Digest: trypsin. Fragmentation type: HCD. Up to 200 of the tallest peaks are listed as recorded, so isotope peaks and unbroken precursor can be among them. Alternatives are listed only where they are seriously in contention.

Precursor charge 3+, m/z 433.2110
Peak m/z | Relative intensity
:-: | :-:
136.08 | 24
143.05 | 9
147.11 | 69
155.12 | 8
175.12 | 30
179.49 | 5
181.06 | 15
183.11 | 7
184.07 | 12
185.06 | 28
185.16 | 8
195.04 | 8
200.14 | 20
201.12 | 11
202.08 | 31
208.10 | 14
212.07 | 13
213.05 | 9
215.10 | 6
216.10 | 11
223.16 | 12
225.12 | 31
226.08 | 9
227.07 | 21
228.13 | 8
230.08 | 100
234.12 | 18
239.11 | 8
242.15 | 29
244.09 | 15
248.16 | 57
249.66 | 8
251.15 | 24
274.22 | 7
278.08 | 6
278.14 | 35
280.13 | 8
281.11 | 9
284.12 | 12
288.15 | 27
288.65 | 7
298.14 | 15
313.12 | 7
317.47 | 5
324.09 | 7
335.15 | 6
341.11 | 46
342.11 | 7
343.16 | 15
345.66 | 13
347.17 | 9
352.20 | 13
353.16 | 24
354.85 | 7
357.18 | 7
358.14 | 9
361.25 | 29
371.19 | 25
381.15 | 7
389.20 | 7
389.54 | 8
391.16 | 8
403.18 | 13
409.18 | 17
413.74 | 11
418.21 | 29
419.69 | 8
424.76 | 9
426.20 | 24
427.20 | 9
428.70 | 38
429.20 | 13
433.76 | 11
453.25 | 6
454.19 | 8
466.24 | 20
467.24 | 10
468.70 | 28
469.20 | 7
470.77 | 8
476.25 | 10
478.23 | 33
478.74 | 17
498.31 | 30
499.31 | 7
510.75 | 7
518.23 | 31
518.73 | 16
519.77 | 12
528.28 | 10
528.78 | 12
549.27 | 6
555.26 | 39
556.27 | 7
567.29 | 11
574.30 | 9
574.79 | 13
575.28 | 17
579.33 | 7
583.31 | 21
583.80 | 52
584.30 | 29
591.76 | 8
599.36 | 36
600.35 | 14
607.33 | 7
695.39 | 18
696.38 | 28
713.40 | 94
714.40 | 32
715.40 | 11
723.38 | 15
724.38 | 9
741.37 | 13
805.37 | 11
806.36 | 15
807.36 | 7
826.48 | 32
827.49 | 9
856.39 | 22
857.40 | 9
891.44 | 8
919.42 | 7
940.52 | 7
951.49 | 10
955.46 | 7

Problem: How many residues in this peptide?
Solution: Length: 12 residues.

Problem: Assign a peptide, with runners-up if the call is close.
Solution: NDIVDSVHAGDR
Chance of being right: 99%
Next best: none close

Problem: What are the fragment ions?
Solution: y(1) = 175.12 | a(2) = 202.08 | b(2)-H2O = 212.07 | b(2)-NH3 = 213.05 | b(2) = 230.08 | internal-AGD = 244.09 | y(5)^2 = 278.14 | b(3) = 343.16 | y(3) = 347.17 | y(7)^2 = 371.19 | internal-HAGD = 381.15 | y(4) = 418.21 | y(8)-H2O^2 = 419.69 | y(8)^2 = 428.70 | y(8)^2 iso1 = 429.20 | y(9)^2 = 478.23 | y(9)^2 iso1 = 478.74 | y(5) = 555.26 | y(5) iso1 = 556.27 | y(7) = 741.37 | y(8) = 856.39 | y(8) iso1 = 857.40 | y(9) = 955.46
Likely co-fragmented peptide: LQDNINTHLTK/3 at m/z 432.90, with y(1) = 147.11 | b(2) = 242.15 | y(2) = 248.16 | b(3) = 357.18 | y(3) = 361.25 | y(4) = 498.31 | y(5) = 599.36 | y(6) = 713.40 | y(7) = 826.48 | y(8) = 940.52